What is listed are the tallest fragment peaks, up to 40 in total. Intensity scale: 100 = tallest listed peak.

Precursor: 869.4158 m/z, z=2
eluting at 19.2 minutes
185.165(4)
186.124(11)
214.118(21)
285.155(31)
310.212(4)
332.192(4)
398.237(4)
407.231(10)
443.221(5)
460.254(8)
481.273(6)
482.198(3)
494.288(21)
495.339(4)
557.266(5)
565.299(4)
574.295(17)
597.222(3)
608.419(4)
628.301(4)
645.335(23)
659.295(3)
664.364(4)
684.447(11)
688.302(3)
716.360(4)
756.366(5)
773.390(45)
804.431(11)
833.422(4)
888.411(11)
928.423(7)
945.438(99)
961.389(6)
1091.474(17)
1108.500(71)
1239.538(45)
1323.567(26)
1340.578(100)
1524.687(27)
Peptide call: NVAITMYGDGAANQGQK
Conf.: 99%
Molecular formula: C72H116N22O26S | Monoisotopic mass: 1736.8152 Da | Explained intensity: 86% | Protein match: Pyruvate dehydrogenase E1 component subunit alpha (PPAR00522_LOCUS11481, A0A7S0UY10) | Neutral mass: 1736.817 Da | Order taken from the database: N1-V2, G15-K17
Ion assignments:
1340.578,y13
945.438,y10
1108.500,y11
1239.538,y12
773.390,y8
285.155,b3
1524.687,y15
1323.567,y13-17
645.335,y6
214.118,b2
1091.474,y11-17
574.295,y5
888.411,y9
186.124,a2
460.254,y4
928.423,y10-17
481.273,b5-18
756.366,y8-17
443.221,y4-17
557.266,y5-17
332.192,y3
716.360,y7
398.237,b4
628.301,y6-17

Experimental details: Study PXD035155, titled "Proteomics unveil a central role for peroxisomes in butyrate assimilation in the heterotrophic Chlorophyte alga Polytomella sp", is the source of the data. Origin (species): Polytomella sp. SAG 198.80. Sample details: strain: SAG 198.80; material: cells; medium: HBP medium with butyrate (1 gC/L); time: exponential growth phase. The peptides come from proteins digested with trypsin. Instrument for these spectra: Q Exactive HF.